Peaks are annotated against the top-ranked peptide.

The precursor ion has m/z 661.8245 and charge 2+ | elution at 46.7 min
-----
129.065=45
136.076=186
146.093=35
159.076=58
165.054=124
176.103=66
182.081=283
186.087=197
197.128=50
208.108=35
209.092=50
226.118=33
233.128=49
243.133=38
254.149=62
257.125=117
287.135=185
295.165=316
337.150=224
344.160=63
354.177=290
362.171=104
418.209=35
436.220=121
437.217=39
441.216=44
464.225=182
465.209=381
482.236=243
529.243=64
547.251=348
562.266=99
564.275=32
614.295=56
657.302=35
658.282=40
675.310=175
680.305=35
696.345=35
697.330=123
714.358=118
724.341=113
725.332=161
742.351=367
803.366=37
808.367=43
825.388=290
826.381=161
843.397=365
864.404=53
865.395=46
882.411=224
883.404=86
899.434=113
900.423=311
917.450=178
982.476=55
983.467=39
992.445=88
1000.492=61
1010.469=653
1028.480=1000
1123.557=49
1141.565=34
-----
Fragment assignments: 182.08 = y1 +Y, 295.17 = y2 +I, 226.12 = b2 +QP, 354.18 = b3 +Q, 482.24 = b4 +Q, 742.35 = b6 +PY, 843.40 = b7 +T, 900.42 = b8 +G, 1028.48 = b9 +Q, 1141.57 = b10 +I, 208.11 = b2-H2O, 209.09 = b2-NH3, 337.15 = b3-NH3, 464.23 = b4-H2O, 465.21 = b4-NH3, 562.27 = b5-NH3, 724.34 = b6-H2O, 725.33 = b6-NH3, 825.39 = b7-H2O, 826.38 = b7-NH3, 882.41 = b8-H2O, 1010.47 = b9-H2O, 1123.56 = b10-H2O, 714.36 = a6, 159.08 = TG internal, 186.09 = GQ internal, 257.13 = QQ internal, 287.14 = TGQ internal, 344.16 = PYT-H2O internal, 362.17 = PYT internal, 547.25 = PYTGQ internal, 614.30 = PQQPY internal, 136.08 = imm Y
Interpretation: QPQQPYTGQIY
Certainty: 99%
Runners-up: none
Modifications: none | Molecular formula: C60H87N15O19 | Mass error: +3.2 ppm | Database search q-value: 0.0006 | Protein: Protein YIPF5 (YIPF5, Q969M3) | Taxon: Homo sapiens | Order not fixed by the main ion series: Q1-P2, P5-Y6

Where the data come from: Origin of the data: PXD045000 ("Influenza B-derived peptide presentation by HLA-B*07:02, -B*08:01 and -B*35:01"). The specimen is from Homo sapiens. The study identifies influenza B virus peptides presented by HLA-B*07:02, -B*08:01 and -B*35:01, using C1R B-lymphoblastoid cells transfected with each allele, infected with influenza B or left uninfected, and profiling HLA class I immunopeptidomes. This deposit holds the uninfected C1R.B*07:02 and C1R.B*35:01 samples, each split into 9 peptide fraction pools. Experimental condition: strain: C1R.B*35:01; material: B-lymphoblastoid cells; genotype: transfected with HLA-B*35:01; treatment: uninfected; extract: HLA class I peptides immunopurified with W6/32 antibody; fraction: pool 3. These are peptides measured without any protease digest. Spectrometer: Q Exactive.